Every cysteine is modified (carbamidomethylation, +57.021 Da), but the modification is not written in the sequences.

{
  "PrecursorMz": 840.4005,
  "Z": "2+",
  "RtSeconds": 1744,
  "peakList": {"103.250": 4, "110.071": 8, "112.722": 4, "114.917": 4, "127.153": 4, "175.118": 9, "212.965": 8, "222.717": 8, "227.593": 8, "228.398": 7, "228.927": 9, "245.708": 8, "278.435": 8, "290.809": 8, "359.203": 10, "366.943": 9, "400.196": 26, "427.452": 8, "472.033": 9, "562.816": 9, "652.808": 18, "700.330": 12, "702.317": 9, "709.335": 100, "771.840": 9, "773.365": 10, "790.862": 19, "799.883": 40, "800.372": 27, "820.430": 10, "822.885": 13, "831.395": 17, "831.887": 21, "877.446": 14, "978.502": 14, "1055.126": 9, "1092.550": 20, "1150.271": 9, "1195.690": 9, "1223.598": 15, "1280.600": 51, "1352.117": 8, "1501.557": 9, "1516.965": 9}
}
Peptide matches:
  VYHGMNTGYAINPSR 0.99
Formula: C73H110N22O22S
Explained intensity: 55%
Bond coverage: 10 of 14
Observed mass: 1678.786 Da
Residues whose order the peaks leave open: Y9-N12, P13-S14
Identified fragments:
m/z 709.335: y13++
m/z 1280.600: y12
m/z 400.196: b3
m/z 831.887: parent-NH3++
m/z 1092.550: y10
m/z 790.862: y14++
m/z 831.395: parent-H2O++
m/z 1223.598: y11
m/z 877.446: y8
m/z 978.502: y9
m/z 700.330: y13-H2O++
m/z 359.203: y3
m/z 820.430: y7
m/z 175.118: y1
m/z 702.317: b6
m/z 110.071: imm H

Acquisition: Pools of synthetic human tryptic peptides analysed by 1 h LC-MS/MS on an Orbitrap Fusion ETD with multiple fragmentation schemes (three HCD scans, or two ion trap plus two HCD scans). Sample details: run type: standard. The fragmentation method was HCD. Source: synthetic peptides.